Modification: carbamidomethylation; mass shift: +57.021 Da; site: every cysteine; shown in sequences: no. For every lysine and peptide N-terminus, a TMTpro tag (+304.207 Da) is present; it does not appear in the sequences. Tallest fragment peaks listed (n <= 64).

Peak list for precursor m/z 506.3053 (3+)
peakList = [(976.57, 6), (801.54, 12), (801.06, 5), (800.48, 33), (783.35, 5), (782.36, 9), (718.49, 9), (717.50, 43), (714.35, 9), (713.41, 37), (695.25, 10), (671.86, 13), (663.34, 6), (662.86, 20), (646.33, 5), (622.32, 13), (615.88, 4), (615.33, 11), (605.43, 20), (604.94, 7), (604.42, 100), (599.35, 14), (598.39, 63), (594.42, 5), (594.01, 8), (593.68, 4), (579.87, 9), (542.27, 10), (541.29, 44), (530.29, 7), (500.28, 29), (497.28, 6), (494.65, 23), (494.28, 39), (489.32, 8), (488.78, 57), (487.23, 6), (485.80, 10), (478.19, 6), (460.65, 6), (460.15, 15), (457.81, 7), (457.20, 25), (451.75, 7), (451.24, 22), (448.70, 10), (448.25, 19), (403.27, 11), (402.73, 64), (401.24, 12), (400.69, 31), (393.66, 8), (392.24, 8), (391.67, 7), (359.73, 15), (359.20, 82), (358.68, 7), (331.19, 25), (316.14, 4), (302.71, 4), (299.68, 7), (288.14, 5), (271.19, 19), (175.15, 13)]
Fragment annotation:
  175.15 y(1)
  331.19 y(3)
  541.29 y(5)
  271.19 y(5)^2+
  598.39 y(6)
  299.68 y(6)^2+
  713.41 y(7)
  800.48 y(8)
  400.69 y(8)^2+
  457.20 y(9)^2+
  392.24 b(1)
  604.42 b(3)
  717.50 b(4)
  402.73 b(5)^2+
  460.15 b(6)^2+
  976.57 b(7)
  488.78 b(7)^2+
  594.01 b(9)^2+
  622.32 b(10)^2+
  671.86 b(11)^2+
  448.25 y(9)-18^2+
  451.24 b(6)-18^2+
  500.28 prec-18^3+
  542.27 y(5) M+1
  599.35 y(6) M+1
  714.35 y(7) M+1
  718.49 b(4) M+1
ID: SLVLSDGPIGVR
Confidence: 0.99
Lower-ranked matches: none
Modifications: only the fixed ones
Precursor error: -0.3 ppm
Protein: Beta-glucosidase (KY5_2472c, A0A291Q6S7)
Position in protein: 54-65
Measured neutral mass: 1515.894 Da
Residues the ladder does not order: L2-V3, P8-I9

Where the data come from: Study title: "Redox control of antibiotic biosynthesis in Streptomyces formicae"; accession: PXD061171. The sample was taken from Streptomyces formicae. Recorded for this sample: material: whole-cell biomass; medium: SFM agar; time: 5 days growth. Digestion protease: trypsin. Tandem mass spectra were obtained on Orbitrap Eclipse by means of CID fragmentation. Fragment masses are of low resolution, good to about 0.5 m/z.